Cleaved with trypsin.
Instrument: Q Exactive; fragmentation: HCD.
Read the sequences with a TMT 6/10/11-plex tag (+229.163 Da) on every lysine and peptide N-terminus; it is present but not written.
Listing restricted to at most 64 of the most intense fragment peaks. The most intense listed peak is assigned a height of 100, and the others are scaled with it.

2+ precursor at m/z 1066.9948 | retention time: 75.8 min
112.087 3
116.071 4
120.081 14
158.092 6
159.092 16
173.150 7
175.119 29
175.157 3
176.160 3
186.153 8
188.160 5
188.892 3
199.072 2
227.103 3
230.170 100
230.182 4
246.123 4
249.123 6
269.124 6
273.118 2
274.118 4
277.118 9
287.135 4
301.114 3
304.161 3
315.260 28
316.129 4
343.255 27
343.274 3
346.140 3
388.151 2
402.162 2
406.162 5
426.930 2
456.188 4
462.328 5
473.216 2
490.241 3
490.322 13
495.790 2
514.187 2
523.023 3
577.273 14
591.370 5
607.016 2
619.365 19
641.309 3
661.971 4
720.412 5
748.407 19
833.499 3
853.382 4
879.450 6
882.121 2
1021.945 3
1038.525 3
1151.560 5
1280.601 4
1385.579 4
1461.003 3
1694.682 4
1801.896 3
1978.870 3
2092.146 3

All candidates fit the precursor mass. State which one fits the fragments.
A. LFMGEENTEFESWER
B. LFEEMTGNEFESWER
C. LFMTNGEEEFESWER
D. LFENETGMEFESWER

It is B, LFEEMTGNEFESWER. Match counts for b and y ions: 9 for A, 13 for B, 9 for C and 10 for D.

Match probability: 99%
Peak assignments: y1 (175.119), y2 (304.161), y3 (490.241), y4 (577.273), y6 (853.382), y11 (1385.579), b1 (343.255), b2 (490.322), b3 (619.365), b4 (748.407), b5 (879.450), b8 (1151.560), b9 (1280.601), y1-NH3 (158.092), y2-NH3 (287.135), y3-NH3 (473.216), a1 (315.260), a2 (462.328), a3 (591.370), a4 (720.412), internal SW-CO (246.123), internal FE-CO (249.123), internal TGN (273.118), internal SW (274.118), internal FE (277.118), internal GNE (301.114), internal WE (316.129), internal FEE-H2O (388.151), internal TGNE (402.162), internal FEE (406.162), Imm-R-NH3 (112.087), Imm-F (120.081), Imm-W (159.092), tag ion (230.170)